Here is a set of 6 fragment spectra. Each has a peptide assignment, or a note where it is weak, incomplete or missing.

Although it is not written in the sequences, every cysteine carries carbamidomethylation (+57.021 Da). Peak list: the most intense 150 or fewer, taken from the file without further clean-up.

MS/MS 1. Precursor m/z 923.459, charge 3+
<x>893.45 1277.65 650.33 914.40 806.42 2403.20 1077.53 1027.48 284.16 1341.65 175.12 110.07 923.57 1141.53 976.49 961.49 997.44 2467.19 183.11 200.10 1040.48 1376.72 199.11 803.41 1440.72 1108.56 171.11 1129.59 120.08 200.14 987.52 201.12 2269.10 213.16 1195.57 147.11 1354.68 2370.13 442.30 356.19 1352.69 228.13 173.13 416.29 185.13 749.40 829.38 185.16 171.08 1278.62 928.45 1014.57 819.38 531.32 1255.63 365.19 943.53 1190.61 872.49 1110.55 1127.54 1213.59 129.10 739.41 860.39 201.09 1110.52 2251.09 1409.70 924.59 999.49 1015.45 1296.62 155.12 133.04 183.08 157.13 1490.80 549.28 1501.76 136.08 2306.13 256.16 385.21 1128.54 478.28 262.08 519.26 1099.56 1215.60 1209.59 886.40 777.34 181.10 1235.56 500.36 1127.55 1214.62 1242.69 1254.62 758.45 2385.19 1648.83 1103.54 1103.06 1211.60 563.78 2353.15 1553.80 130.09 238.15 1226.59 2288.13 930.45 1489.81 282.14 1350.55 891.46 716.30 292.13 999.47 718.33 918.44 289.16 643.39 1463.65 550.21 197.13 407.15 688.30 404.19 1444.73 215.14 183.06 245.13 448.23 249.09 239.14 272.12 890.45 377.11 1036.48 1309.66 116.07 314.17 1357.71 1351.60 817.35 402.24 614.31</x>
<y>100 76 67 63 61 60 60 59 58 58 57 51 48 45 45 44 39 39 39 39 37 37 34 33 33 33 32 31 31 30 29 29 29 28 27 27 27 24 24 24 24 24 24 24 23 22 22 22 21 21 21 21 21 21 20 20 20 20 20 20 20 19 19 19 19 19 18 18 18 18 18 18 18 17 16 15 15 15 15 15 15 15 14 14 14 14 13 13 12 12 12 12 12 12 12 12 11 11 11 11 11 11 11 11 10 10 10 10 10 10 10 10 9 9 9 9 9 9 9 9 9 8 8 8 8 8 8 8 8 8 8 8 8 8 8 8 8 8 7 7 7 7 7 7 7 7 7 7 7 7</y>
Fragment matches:
175.12: y1
448.23: y3
549.28: y4
650.33: y5
749.40: y6
806.42: y7
893.45: y8
1040.48: y9
1141.53: y10
1254.62: y11
1341.65: y12
1440.72: y13
1553.80: y14
2269.10: y20
2370.13: y21
2467.19: y22
201.12: b2
1110.55: b21++
976.49: y9-CH4SO
1077.53: y10-CH4SO
1277.65: y12-CH4SO
1376.72: y13-CH4SO
1489.81: y14-CH4SO
2251.09: y20-H2O
2403.20: y22-CH4SO
183.11: b2-H2O
284.16: b3-H2O
930.45: b9-H2O
1409.70: b13-H2O
173.13: a2
110.07: imm H
133.04: imm C(cam)
136.08: imm Y
Best match: LSTPTYGDLNH[+15.9949]LVSLTM[+15.9949]SGVTTCLR
Reliability: 55%
Other possibilities: LSTP[+15.9949]TYGDLNHLVSLTM[+15.9949]SGVTTCLR [10%]; none of these [35%]

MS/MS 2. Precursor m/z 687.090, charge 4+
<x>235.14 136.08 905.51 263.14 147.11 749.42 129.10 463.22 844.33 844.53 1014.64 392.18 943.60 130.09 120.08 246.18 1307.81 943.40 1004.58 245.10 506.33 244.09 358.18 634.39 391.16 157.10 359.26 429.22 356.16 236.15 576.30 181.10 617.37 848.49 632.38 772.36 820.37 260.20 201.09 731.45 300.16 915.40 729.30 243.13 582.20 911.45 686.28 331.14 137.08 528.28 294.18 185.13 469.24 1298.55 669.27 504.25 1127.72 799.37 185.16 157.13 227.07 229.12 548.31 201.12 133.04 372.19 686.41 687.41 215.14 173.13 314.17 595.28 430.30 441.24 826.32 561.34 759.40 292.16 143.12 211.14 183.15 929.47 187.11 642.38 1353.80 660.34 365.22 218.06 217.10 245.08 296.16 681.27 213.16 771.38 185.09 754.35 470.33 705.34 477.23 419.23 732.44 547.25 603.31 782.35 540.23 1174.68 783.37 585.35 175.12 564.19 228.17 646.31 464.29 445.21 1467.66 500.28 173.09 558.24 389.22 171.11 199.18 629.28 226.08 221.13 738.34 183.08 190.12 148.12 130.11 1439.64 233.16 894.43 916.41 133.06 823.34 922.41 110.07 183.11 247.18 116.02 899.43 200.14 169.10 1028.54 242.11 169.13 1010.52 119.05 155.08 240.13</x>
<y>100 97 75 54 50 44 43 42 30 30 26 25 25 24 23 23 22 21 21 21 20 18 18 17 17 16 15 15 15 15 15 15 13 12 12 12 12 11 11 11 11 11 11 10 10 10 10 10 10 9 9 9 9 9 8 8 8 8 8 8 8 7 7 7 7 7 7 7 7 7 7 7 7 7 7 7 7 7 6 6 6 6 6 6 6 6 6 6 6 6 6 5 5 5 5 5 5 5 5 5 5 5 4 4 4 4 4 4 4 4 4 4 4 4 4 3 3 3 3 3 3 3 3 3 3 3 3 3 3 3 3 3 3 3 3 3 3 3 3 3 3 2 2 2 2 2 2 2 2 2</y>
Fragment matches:
147.11: y1
246.18: y2
359.26: y3
506.33: y4
634.39: y5
749.42: y6
848.49: y7
905.51: y8
1004.58: y9
1174.68: y11
263.14: b2
392.18: b3
463.22: b4
576.30: b5
729.30: b6
844.33: b7
943.40: b8
1298.55: b12
129.10: y1-H2O
130.09: y1-NH3
228.17: y2-H2O
617.37: y5-NH3
445.21: b4-H2O
826.32: b7-H2O
235.14: a2
548.31: a5
915.40: a8
143.12: internal GL-CO
157.10: internal VG
157.13: internal AI-CO
171.11: internal GL
173.09: internal EA-CO
183.08: internal EA-H2O
185.09: internal PS
185.13: internal AI
185.16: internal LV-CO
201.09: internal EA
201.12: internal VE-CO
213.16: internal LV
218.06: internal CG
229.12: internal VE
242.11: internal PSG
244.09: internal DQ
296.16: internal EAI-H2O
300.16: internal VEA
314.17: internal EAI
331.14: internal ICG
356.16: internal PSGN
372.19: internal SGNI
389.22: internal QFL
391.16: internal DQF
469.24: internal PSGNI
504.25: internal DQFL
120.08: imm F
133.04: imm C(cam)
136.08: imm Y
130.11: y1-H2O isotope
137.08: imm Y isotope
148.12: y1 isotope
236.15: a2 isotope
247.18: y2 isotope
Best match: YVEAIEDVPSGNICGLVGVDQFLVK, carrying an aluminium ion in place of three protons (+23.958 Da) at an undetermined site
Reliability: 90%

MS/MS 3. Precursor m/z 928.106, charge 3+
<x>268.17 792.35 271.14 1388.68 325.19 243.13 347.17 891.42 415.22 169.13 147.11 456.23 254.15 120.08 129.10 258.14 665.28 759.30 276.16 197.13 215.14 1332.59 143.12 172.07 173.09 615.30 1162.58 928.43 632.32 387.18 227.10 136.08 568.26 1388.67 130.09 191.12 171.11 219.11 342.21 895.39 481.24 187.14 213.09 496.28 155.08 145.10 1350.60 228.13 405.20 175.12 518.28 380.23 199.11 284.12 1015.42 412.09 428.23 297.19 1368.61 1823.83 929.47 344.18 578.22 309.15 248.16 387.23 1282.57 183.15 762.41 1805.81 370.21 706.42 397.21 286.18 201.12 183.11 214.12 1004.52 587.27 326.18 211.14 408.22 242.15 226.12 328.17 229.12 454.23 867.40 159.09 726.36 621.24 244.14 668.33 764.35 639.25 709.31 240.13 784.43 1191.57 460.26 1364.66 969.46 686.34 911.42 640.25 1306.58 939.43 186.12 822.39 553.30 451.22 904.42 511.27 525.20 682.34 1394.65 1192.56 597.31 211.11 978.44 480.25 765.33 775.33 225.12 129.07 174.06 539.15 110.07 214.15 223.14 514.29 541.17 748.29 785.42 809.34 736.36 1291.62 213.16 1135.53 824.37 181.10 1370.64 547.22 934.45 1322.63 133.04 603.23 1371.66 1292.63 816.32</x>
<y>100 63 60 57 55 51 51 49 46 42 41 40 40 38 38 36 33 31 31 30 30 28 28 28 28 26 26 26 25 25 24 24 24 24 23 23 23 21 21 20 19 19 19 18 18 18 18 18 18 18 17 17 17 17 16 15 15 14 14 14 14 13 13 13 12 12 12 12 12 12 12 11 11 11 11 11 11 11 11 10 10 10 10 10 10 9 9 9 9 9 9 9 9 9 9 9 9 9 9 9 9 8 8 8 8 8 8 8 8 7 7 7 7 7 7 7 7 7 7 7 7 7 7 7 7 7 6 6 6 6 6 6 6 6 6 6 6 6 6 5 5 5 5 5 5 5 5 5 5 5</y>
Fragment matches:
147.11: y1
276.16: y2
405.20: y3
518.28: y4
632.32: y5
792.35: y6
891.42: y7
1004.52: y8
1162.58: y10
1291.62: y11
1388.68: y12
904.42: y25+++
173.09: b2
286.18: b3
709.31: b7
939.43: b9
1192.56: b12
1394.65: b14
129.10: y1-H2O
130.09: y1-NH3
258.14: y2-H2O
615.30: y5-NH3
775.33: y6-NH3
1371.66: y12-NH3
155.08: b2-H2O
268.17: b3-H2O
145.10: a2
911.42: a9
228.13: internal VGA
254.15: internal PVG
271.14: internal VGN
284.12: internal PEG
325.19: internal PVGA
370.21: internal VGNV
456.23: internal PVGAM
133.04: imm C(cam)
1292.63: y11 isotope
Best match: ATLEVGNVMPVGAMPEGTIVCNLEEK + an aluminium ion in place of three protons (+23.958 Da) (site open)
Reliability: 90%

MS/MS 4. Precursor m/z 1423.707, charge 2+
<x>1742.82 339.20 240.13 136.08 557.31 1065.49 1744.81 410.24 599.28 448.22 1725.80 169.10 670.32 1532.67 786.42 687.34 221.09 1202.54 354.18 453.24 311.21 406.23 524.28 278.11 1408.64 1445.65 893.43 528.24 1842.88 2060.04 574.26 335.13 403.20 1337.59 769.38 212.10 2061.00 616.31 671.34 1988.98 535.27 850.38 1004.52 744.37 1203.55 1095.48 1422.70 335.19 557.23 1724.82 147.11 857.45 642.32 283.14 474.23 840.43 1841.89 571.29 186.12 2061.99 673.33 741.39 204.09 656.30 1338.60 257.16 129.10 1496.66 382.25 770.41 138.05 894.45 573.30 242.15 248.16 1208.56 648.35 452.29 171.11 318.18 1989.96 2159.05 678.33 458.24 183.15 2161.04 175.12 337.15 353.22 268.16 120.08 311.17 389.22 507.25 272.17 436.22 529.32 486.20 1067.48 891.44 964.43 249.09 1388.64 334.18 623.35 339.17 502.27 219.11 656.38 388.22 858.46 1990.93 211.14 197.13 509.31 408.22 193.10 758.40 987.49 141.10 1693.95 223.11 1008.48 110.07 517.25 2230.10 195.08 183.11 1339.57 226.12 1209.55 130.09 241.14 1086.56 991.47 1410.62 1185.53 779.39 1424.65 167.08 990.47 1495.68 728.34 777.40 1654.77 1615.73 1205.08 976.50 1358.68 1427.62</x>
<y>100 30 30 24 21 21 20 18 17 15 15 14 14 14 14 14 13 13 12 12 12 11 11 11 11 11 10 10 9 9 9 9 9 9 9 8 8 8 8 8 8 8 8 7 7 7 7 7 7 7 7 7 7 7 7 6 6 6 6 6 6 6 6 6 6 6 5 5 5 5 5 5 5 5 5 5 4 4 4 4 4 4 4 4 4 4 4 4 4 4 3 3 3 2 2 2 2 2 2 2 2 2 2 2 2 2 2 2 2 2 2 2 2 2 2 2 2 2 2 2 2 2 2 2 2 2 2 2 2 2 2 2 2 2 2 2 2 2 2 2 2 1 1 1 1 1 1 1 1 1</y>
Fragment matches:
147.11: y1
248.16: y2
335.19: y3
406.23: y4
535.27: y5
648.35: y6
779.39: y7
893.43: y8
1008.48: y9
1065.49: y10
1202.54: y11
1388.64: y12
1445.65: y13
1532.67: y14
1742.82: y16
1841.89: y17
1988.98: y18
2159.05: y20
2230.10: y21
171.11: b2
334.18: b3
448.22: b4
616.31: b6
687.34: b7
786.42: b8
857.45: b9
1004.52: b10
129.10: y1-H2O
130.09: y1-NH3
388.22: y4-H2O
517.25: y5-H2O
990.47: y9-H2O
1185.53: y11-NH3
1427.62: y13-H2O
1724.82: y16-H2O
1725.80: y16-NH3
528.24: b5-NH3
599.28: b6-NH3
670.32: b7-NH3
769.38: b8-NH3
840.43: b9-NH3
987.49: b10-NH3
1086.56: b11-NH3
141.10: internal PA-CO
169.10: internal PA
183.15: internal PI-CO
193.10: internal GY-CO
197.13: internal VP
211.14: internal PI
212.10: internal NP
219.11: internal AF
221.09: internal GY
240.13: internal PAA
242.15: internal AAV
278.11: internal YN
283.14: internal NPA
318.18: internal VAF
335.13: internal GYN
339.20: internal PAAV
354.18: internal NPAA
389.22: internal AVAF
410.24: internal PAAVA
557.31: internal PAAVAF
678.33: internal PISGWH
110.07: imm H
120.08: imm F
136.08: imm Y
241.14: internal PAA isotope
991.47: y9-H2O isotope
1842.88: y17 isotope
Best match: IGYNPAAVAFVPISGWHGDNMLEASTK via the M+1 peak
Reliability: 99%

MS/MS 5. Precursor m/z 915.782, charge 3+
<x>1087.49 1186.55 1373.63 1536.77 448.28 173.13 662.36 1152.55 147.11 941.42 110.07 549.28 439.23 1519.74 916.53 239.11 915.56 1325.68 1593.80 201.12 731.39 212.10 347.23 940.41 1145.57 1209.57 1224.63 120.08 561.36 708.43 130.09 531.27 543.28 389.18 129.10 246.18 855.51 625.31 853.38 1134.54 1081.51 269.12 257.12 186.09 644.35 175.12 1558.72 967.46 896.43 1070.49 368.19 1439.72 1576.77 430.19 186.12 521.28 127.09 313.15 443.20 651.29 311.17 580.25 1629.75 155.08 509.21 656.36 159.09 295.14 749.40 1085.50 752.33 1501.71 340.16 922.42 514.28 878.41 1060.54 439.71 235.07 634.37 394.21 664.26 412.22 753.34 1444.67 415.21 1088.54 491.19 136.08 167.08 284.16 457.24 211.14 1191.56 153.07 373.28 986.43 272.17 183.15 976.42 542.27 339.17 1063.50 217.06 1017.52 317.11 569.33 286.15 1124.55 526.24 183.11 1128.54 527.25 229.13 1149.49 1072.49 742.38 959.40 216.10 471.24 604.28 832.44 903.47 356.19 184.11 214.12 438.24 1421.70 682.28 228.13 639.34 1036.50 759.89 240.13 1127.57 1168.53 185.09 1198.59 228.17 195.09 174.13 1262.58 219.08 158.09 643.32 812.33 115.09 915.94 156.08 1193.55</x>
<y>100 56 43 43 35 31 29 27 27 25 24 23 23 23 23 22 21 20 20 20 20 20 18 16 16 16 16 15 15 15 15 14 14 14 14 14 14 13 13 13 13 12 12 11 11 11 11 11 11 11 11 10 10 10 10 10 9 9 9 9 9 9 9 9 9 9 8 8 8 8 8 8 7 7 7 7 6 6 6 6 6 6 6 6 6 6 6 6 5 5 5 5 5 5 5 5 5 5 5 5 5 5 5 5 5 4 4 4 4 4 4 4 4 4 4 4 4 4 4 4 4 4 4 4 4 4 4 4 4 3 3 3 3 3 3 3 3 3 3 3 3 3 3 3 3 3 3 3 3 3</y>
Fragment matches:
147.11: y1
246.18: y2
347.23: y3
448.28: y4
561.36: y5
708.43: y6
1224.63: y11
1325.68: y12
1439.72: y13
1536.77: y14
1593.80: y15
239.11: b2
549.28: b6
662.36: b7
749.40: b8
896.43: b9
967.46: b10
1081.51: b11
1152.55: b12
1209.57: b13
129.10: y1-H2O
130.09: y1-NH3
228.17: y2-H2O
1421.70: y13-H2O
1519.74: y14-NH3
759.89: y14-H2O++
1576.77: y15-NH3
531.27: b6-H2O
644.35: b7-H2O
731.39: b8-H2O
439.71: b9-H2O++
903.47: b10-CH4SO
1063.50: b11-H2O
1134.54: b12-H2O
1145.57: b13-CH4SO
1191.56: b13-H2O
521.28: a6
634.37: a7
1124.55: a12
127.09: internal GP-CO
155.08: internal GP
158.09: internal AN-CO
173.13: internal LS-CO
183.11: internal LS-H2O
184.11: internal PN-CO
186.09: internal AN
201.12: internal LS
212.10: internal PN
216.10: internal NT
217.06: internal SM[+15.9949]-H2O
219.08: internal M[+15.9949]A
235.07: internal SM[+15.9949]
257.12: internal ANA
269.12: internal GPN
295.14: internal PNT-H2O
311.17: internal GPGV
313.15: internal PNT
340.16: internal NAGP
110.07: imm H
120.08: imm F
174.13: internal LS-CO isotope
Best match: HTGPGVLSM[+15.9949]ANAGPNTN[-17.0265]GSQFFITTVK
Reliability: 55%
Other possibilities: HTGPGVLSM[+15.9949]ANAGPNTNGSQ[-17.0265]FFITTVK [15%]; none of these [30%]

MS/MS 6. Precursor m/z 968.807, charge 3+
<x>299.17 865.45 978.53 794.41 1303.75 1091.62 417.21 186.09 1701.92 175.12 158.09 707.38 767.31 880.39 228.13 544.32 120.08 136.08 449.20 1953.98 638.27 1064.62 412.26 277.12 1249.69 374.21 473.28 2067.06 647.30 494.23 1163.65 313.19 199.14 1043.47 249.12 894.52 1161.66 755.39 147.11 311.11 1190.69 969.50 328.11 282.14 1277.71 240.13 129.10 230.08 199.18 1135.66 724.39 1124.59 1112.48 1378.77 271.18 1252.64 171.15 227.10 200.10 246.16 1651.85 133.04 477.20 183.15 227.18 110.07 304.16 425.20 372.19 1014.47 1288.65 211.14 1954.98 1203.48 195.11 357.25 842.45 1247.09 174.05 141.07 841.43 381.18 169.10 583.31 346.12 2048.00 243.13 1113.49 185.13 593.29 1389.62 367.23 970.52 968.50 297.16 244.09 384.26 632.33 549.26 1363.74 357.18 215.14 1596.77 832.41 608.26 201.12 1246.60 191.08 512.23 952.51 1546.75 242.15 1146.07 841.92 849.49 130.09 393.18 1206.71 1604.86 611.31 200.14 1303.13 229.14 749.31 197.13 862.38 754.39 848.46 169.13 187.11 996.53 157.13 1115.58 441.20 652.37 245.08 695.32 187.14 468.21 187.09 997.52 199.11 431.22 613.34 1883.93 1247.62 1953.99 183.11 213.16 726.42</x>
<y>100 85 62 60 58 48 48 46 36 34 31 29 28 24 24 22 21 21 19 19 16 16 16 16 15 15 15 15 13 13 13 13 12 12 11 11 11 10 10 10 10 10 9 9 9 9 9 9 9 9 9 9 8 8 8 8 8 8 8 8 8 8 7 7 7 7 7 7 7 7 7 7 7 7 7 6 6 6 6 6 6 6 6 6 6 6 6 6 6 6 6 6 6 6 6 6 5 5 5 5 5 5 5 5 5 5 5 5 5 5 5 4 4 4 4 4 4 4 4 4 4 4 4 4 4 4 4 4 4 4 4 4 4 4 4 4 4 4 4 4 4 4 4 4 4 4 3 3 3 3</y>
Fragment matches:
175.12: y1
246.16: y2
374.21: y3
473.28: y4
544.32: y5
707.38: y6
794.41: y7
865.45: y8
978.53: y9
1091.62: y10
1190.69: y11
1277.71: y12
1378.77: y13
1604.86: y15
1701.92: y16
186.09: b2
299.17: b3
412.26: b4
767.31: b7
880.39: b8
1043.47: b9
1203.48: b10
842.45: y16-H2O++
282.14: b3-NH3
749.31: b7-H2O
158.09: a2
271.18: a3
157.13: internal AI-CO
169.10: internal SV-H2O
183.11: internal LS-H2O
185.13: internal AI
187.11: internal SV
195.11: internal PP
199.11: internal PE-CO
199.18: internal IL-CO
200.10: internal QA
200.14: internal VQ-CO
201.12: internal LS
213.16: internal VL
227.10: internal PE
227.18: internal IL
228.13: internal VQ
393.18: internal ASYA
425.20: internal PPET
512.23: internal PPETS
611.31: internal PPETSV
133.04: imm C(cam)
136.08: imm Y
187.09: b2 isotope
229.14: internal VQ isotope
Best match: NAILSDEIYCPPETSVLLASYAVQAR with an aluminium ion in place of three protons (+23.958 Da); the site is not settled
Reliability: 90%

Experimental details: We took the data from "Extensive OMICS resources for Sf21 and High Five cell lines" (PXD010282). The study's record names Spodoptera frugiperda and Trichoplusia ni. Proteolysis was carried out with trypsin. Note that fragments of known charge are reported as if singly charged.